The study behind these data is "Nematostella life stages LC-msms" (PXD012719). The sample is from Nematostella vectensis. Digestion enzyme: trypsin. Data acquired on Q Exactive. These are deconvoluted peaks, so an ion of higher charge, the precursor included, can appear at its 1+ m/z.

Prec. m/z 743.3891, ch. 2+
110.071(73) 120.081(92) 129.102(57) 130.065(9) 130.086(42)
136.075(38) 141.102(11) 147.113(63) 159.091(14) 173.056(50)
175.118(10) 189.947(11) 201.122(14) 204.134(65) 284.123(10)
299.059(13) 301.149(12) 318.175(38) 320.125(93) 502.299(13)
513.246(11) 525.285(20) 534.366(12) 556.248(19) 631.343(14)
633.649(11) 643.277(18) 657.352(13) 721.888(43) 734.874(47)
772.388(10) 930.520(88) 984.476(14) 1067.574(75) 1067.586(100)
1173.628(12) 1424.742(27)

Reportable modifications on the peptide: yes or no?
Yes. Present: carbamylation on the N-terminus.

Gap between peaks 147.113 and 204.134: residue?
The gap comes to 57.021. The residue that fits is glycine (G), residue mass 57.021.

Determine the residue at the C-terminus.
K, that is, lysine.

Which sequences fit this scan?
(carb)-EFVHSVIEALNGK - 90%

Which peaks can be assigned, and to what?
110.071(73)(immonium H) 120.081(92)(immonium F) 129.102(57)(y1-H2O+) 130.065(9)(?) 130.086(42)(y1-NH3+)
136.075(38)(?) 141.102(11)(?) 147.113(63)(y1+) 159.091(14)(?) 173.056(50)(b1+)
175.118(10)(?) 189.947(11)(?) 201.122(14)(?) 204.134(65)(y2+) 284.123(10)(?)
299.059(13)(?) 301.149(12)(y3-NH3+) 318.175(38)(y3+) 320.125(93)(b2+) 502.299(13)(y5+)
513.246(11)(?) 525.285(20)(y10-H2O++) 534.366(12)(?) 556.248(19)(b4+) 631.343(14)(y6+)
633.649(11)(?) 643.277(18)(b5+) 657.352(13)(y12++) 721.888(43)(?) 734.874(47)(parent-NH3++)
772.388(10)(?) 930.520(88)(y9+) 984.476(14)(b8+) 1067.574(75)(?) 1067.586(100)(y10+)
1173.628(12)(?) 1424.742(27)(?)

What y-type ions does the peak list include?
y1, y2, y3, y5, y6, y9, y10 and y12.

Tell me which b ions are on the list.
b1, b2, b4, b5 and b8.

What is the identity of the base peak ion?
m/z 1067.586, ion y10+, the last 10 residues (HSVIEALNGK), charge 1+.